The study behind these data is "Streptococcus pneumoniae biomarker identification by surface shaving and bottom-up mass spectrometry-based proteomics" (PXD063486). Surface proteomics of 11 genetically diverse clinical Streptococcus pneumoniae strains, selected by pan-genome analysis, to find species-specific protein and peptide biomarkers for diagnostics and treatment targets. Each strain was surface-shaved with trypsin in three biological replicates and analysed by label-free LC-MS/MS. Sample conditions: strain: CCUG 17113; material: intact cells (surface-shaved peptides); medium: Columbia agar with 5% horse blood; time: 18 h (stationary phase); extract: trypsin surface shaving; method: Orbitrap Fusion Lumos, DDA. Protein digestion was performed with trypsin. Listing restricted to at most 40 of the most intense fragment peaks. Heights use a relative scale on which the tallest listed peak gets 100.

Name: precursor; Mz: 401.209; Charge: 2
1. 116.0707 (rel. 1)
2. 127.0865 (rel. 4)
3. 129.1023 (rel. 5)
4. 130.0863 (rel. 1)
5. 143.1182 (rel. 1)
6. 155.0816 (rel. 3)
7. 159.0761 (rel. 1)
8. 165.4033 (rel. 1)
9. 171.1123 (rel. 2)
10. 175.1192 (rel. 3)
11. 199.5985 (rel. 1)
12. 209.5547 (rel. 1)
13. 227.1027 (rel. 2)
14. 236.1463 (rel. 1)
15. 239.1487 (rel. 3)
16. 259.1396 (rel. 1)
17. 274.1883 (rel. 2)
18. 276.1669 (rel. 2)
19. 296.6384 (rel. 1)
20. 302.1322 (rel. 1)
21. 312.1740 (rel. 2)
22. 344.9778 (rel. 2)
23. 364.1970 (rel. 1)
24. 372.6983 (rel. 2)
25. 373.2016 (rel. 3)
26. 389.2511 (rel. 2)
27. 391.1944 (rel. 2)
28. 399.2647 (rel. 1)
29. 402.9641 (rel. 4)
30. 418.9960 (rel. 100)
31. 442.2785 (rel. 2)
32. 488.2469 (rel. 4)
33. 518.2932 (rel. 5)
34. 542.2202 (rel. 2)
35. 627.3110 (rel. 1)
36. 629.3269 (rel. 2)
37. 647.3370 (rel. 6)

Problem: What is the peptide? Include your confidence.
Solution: GPEEITR
Est. probability: 99%

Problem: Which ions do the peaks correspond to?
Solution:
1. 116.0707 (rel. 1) unassigned
2. 127.0865 (rel. 4) a2
3. 129.1023 (rel. 5) unassigned
4. 130.0863 (rel. 1) unassigned
5. 143.1182 (rel. 1) unassigned
6. 155.0816 (rel. 3) b2
7. 159.0761 (rel. 1) unassigned
8. 165.4033 (rel. 1) unassigned
9. 171.1123 (rel. 2) unassigned
10. 175.1192 (rel. 3) y1
11. 199.5985 (rel. 1) unassigned
12. 209.5547 (rel. 1) unassigned
13. 227.1027 (rel. 2) unassigned
14. 236.1463 (rel. 1) unassigned
15. 239.1487 (rel. 3) unassigned
16. 259.1396 (rel. 1) y2-17
17. 274.1883 (rel. 2) unassigned
18. 276.1669 (rel. 2) y2
19. 296.6384 (rel. 1) unassigned
20. 302.1322 (rel. 1) unassigned
21. 312.1740 (rel. 2) unassigned
22. 344.9778 (rel. 2) unassigned
23. 364.1970 (rel. 1) unassigned
24. 372.6983 (rel. 2) y6^2
25. 373.2016 (rel. 3) unassigned
26. 389.2511 (rel. 2) y3
27. 391.1944 (rel. 2) unassigned
28. 399.2647 (rel. 1) unassigned
29. 402.9641 (rel. 4) unassigned
30. 418.9960 (rel. 100) unassigned
31. 442.2785 (rel. 2) unassigned
32. 488.2469 (rel. 4) unassigned
33. 518.2932 (rel. 5) y4
34. 542.2202 (rel. 2) unassigned
35. 627.3110 (rel. 1) unassigned
36. 629.3269 (rel. 2) y5-18
37. 647.3370 (rel. 6) y5